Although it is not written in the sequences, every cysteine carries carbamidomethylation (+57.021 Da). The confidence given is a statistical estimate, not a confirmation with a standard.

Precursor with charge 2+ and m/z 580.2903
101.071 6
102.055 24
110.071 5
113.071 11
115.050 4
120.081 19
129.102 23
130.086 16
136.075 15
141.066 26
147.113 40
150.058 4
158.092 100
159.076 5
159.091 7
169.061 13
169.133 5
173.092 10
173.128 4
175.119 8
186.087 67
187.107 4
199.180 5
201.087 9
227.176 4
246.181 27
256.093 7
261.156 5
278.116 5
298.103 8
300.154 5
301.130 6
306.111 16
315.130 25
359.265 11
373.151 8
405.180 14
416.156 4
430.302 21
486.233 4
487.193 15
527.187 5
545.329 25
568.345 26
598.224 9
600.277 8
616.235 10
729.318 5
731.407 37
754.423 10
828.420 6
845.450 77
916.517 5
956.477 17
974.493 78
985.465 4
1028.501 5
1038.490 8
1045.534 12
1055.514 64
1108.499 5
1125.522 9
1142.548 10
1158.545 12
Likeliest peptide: NAENWDAIVK
Posterior probability: 0.99
Next best: none
Mods: none; Monoisotopic mass: 1158.5669 Da; Precursor mass error: -0.8 ppm; Bonds covered: 9 of 9; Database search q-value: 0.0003
Fragment ions:
y1: 147.113
y2: 246.181
y3: 359.265
y4: 430.302
y5: 545.329
y6: 731.407
y7: 845.450
y8: 974.493
y9: 1045.534
b2: 186.087
b3: 315.130
y1-H2O: 129.102
y1-NH3: 130.086
y7-NH3: 828.420
y8-H2O: 956.477
y9-NH3: 1028.501
b2-NH3: 169.061
b3-NH3: 298.103
b5-NH3: 598.224
a2: 158.092
AE-CO internal: 173.092
AE internal: 201.087
DAI internal: 300.154
NW internal: 301.130
WDA internal: 373.151
NWD internal: 416.156
WDAI internal: 486.233
NWDA internal: 487.193
E immonium: 102.055
W immonium: 159.091

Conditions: The sample was prepared from Nicotiana benthamiana. Formaldehyde-fixed leaves; FANS then FAPS of CoilinA-GFP particles, ultracentrifugation; or TurboID biotin labelling with streptavidin enrichment. SDS-PAGE in-gel digestion, C18 StageTips; nanoLC-MS/MS on Exploris 480 (top20 HCD) or Q Exactive HF (top7). The digestion used trypsin. Fragments with a clear isotope pattern were recalculated as singly charged ions.